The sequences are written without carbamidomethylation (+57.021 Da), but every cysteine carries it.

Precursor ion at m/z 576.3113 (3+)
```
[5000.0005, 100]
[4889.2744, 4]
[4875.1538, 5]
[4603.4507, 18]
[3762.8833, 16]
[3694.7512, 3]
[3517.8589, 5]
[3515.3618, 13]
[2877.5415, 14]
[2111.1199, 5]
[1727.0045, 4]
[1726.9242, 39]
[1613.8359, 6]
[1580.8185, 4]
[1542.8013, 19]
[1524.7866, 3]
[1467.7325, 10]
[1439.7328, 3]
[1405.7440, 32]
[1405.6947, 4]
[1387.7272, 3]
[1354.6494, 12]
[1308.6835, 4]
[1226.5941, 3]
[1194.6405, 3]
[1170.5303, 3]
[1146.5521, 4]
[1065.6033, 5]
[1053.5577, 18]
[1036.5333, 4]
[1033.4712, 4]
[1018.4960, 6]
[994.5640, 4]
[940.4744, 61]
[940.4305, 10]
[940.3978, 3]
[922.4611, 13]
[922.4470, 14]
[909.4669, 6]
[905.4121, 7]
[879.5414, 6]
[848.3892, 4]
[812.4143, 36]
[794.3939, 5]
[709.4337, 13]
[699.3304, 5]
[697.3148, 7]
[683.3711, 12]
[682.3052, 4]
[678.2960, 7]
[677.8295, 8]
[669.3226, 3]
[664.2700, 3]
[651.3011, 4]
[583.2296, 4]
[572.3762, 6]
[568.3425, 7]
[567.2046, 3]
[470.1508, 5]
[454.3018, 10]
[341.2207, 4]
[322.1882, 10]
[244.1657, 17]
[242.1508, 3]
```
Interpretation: IAHPNEADGLHAQLLK
How sure: high
Competing matches: nothing close
Modifications: none; Theoretical neutral mass: 1725.9162 Da; Cleavages seen: 15 of 15; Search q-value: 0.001
Fragment matches:
- 572.3762: y(5)
- 709.4337: y(6)
- 879.5414: y(8)
- 994.5640: y(9)
- 1065.6033: y(10)
- 1194.6405: y(11)
- 1308.6835: y(12)
- 1405.7440: y(13)
- 1542.8013: y(14)
- 1613.8359: y(15)
- 322.1882: b(3)
- 848.3892: b(8)
- 905.4121: b(9)
- 1018.4960: b(10)
- 1226.5941: b(12)
- 1354.6494: b(13)
- 677.8295: b(13)++
- 1467.7325: b(14)
- 1580.8185: b(15)
- 1387.7272: y(13)-H2O
- 1524.7866: y(14)-H2O
- 1439.7328: a(14)
- 1726.9242: prec

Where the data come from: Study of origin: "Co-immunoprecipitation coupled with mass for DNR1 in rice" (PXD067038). Biological source: Oryza sativa. Anti-Flag co-immunoprecipitation from ZH11/pAct::DNR1-Flag rice extract, 3xFlag peptide elution, SDS-PAGE, in-gel trypsin digestion; nanoLC (UltiMate 3000) Q-Exactive HF-X DDA, Mascot search. Sample details: strain: Zhonghua 11; genotype: pAct::DNR1-Flag transgenic; treatment: anti-Flag co-immunoprecipitation of DNR1-Flag; extract: anti-Flag immunoprecipitate, gel band. The sample was digested using trypsin. Fragmentation by CID.